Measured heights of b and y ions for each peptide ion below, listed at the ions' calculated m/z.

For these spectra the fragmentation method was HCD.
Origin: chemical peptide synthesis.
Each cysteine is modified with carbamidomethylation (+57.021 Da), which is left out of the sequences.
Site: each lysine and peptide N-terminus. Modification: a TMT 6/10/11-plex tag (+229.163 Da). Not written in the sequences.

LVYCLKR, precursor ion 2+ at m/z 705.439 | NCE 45
(175.119,629) y1
(343.254,999) b1
(442.323,559) b2
(532.377,80) y2
(605.386,310) b3
(645.461,50) y3
(765.417,310) b4
(805.492,70) y4
(878.501,100) b5
(968.555,160) y5
(1067.623,170) y6

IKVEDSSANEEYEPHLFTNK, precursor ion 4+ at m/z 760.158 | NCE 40
(343.254,70) b1
(350.760,70) b2(2+)
(376.276,210) y1
(400.294,60) b3(2+)
(464.815,120) b4(2+)
(490.319,260) y2
(494.793,100) y6(2+)
(522.329,509) b5(2+)
(543.319,100) y7(2+)
(565.845,120) b6(2+)
(591.366,500) y3
(609.361,270) b7(2+)
(644.879,350) b8(2+)
(689.372,10) y9(2+)
(700.512,40) b2
(701.901,589) b9(2+)
(729.704,30) b15(3+)
(738.435,859) y4
(766.422,739) b10(2+)
(799.581,20) b3
(830.943,999) b11(2+)
(851.519,529) y5
(912.475,180) b12(2+)
(928.623,10) b4
(976.996,250) b13(2+)
(988.578,100) y6
(1025.523,10) b14(2+)
(1043.650,70) b5
(1085.630,140) y7
(1130.682,30) b6
(1214.673,10) y8
(1217.714,40) b7
(1288.751,40) b8
(1377.736,20) y9
(1402.794,20) b9
(1506.779,20) y10
(1531.837,10) b10
(1660.879,20) b11

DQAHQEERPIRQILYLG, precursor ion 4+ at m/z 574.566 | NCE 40
(189.123,412) y2
(341.180,300) b4(2+)
(345.197,699) b1
(405.209,262) b5(2+)
(408.537,87) b8(3+)
(469.730,175) b6(2+)
(473.256,787) b2
(530.616,612) b11(3+)
(534.251,62) b7(2+)
(544.293,999) b3
(573.303,674) b12(3+)
(610.997,912) b13(3+)
(612.302,125) b8(2+)
(614.880,50) y10(2+)
(648.692,924) b14(3+)
(679.401,112) y11(2+)
(681.352,212) b4
(703.046,312) b15(3+)
(717.370,62) b10(2+)
(743.922,100) y12(2+)
(795.421,75) b11(2+)
(807.952,175) y13(2+)
(809.410,50) b5
(859.450,50) b12(2+)
(876.481,75) y14(2+)
(915.992,50) b13(2+)
(938.453,87) b6
(972.534,50) b14(2+)
(1067.495,25) b7
(1072.651,75) y9

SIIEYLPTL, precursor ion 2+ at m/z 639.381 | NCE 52
(132.102,60) y1
(233.150,250) y2
(317.202,909) b1
(330.202,60) y3
(430.286,999) b2
(543.370,599) b3
(672.413,559) b4
(835.476,30) b5

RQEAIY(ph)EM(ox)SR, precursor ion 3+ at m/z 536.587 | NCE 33
(175.119,320) y1
(193.639,70) b1(2+)
(257.669,120) b2(2+)
(262.151,160) y2
(322.190,999) b3(2+)
(357.708,669) b4(2+)
(386.271,50) b1
(409.186,110) y3
(414.250,480) b5(2+)
(447.675,90) y6(2+)
(483.194,40) y7(2+)
(535.765,300) b6(2+)
(538.229,110) y4
(600.287,470) b7(2+)
(673.804,140) b8(2+)
(781.259,270) y5
(894.343,160) y6
(965.380,140) y7

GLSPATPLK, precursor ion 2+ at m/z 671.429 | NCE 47
(287.192,999) b1
(376.276,779) y1
(400.276,759) b2
(487.308,769) b3
(489.360,130) y2
(584.361,30) b4
(586.413,909) y3
(655.398,380) b5
(687.460,160) y4
(756.445,210) b6
(758.497,40) y5
(855.550,120) y6
(942.582,30) y7

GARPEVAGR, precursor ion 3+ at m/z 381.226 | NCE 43
(175.119,899) y1
(232.140,230) y2
(257.669,210) b3(2+)
(287.192,549) b1
(303.178,729) y3
(306.195,60) b4(2+)
(314.674,130) y6(2+)
(358.229,609) b2
(370.716,649) b5(2+)
(392.725,20) y7(2+)
(402.246,869) y4
(420.250,80) b6(2+)
(428.243,50) y8(2+)
(455.769,40) b7(2+)
(531.289,430) y5
(628.341,999) y6
(740.425,30) b5
(784.442,20) y7

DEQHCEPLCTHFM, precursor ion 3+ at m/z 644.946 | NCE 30
(150.058,50) y1
(297.127,240) y2
(345.197,150) b1
(370.182,480) b4(2+)
(434.186,200) y3
(450.198,549) b5(2+)
(453.204,110) y7(2+)
(474.240,310) b2
(514.719,999) b6(2+)
(535.233,70) y4
(563.245,300) b7(2+)
(597.741,20) y9(2+)
(602.298,779) b3
(619.787,360) b8(2+)
(666.270,50) y10(2+)
(695.264,90) y5
(699.803,180) b9(2+)
(739.357,310) b4
(750.326,140) b10(2+)
(808.348,50) y6
(818.856,60) b11(2+)
(899.388,50) b5
(905.401,360) y7
(1028.430,140) b6
(1034.443,50) y8
(1194.474,60) y9

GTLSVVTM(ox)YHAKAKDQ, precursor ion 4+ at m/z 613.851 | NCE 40
(147.076,50) y1
(287.192,30) b1
(388.239,160) b2
(419.256,120) y7(3+)
(473.610,40) y8(3+)
(501.323,270) b3
(524.332,180) y5(2+)
(559.850,480) y6(2+)
(588.355,999) b4
(619.361,80) y3
(622.350,20) y12(3+)
(628.380,350) y7(2+)
(687.424,669) b5
(690.398,140) y4
(709.911,190) y8(2+)
(783.429,20) y9(2+)
(786.492,170) b6
(833.953,40) y10(2+)
(883.487,10) y11(2+)
(887.540,60) b7
(1034.575,20) b8
(1047.656,20) y5
(1118.693,30) y6

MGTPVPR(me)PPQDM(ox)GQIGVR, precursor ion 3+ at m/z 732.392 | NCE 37
(166.108,30) y3(2+)
(175.119,450) y1
(315.190,50) y6(2+)
(331.209,60) y3
(361.211,430) b1
(418.232,220) b2
(444.293,30) y4
(491.789,260) b7(2+)
(519.280,959) b3
(558.777,60) y10(2+)
(607.303,230) y11(2+)
(616.333,30) b4
(629.373,170) y6
(652.871,50) b10(2+)
(710.384,999) b11(2+)
(715.401,999) b5
(740.888,30) y13(2+)
(776.408,120) y7
(812.413,30) b13(2+)
(812.454,40) b6
(838.949,110) y15(2+)
(876.442,90) b14(2+)
(917.983,80) y17(2+)
(961.495,60) b16(2+)
(1213.599,70) y11

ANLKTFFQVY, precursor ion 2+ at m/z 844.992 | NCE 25
(182.081,20) y1
(301.207,30) b1
(409.208,20) y3
(415.250,20) b2
(493.824,40) b5(2+)
(528.334,30) b3
(567.358,100) b6(2+)
(640.892,140) b7(2+)
(704.921,699) b8(2+)
(754.456,999) b9(2+)
(885.592,20) b4
(1133.708,20) b6
(1161.651,20) y7
(1280.777,20) b7
(1388.778,10) y9

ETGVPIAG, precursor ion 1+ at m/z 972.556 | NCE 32
(357.213,90) y4
(359.213,110) b1
(460.260,80) b2
(517.282,579) b3
(616.350,999) b4
(713.403,70) b5
(826.487,150) b6
(897.524,80) b7

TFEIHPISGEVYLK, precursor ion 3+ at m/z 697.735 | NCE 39
(331.218,90) b1
(376.276,529) y1
(429.240,400) b5(2+)
(477.766,80) b6(2+)
(478.286,160) b2
(489.360,360) y2
(534.308,40) b7(2+)
(577.824,20) b8(2+)
(606.335,40) b9(2+)
(607.329,999) b3
(617.866,20) y9(2+)
(652.423,410) y3
(670.856,70) b10(2+)
(720.413,769) b4
(751.492,140) y4
(857.472,230) b5
(858.464,190) b13(2+)
(880.534,40) y5
(937.556,80) y6
(1024.588,230) y7
(1137.672,30) y8
(1234.724,50) y9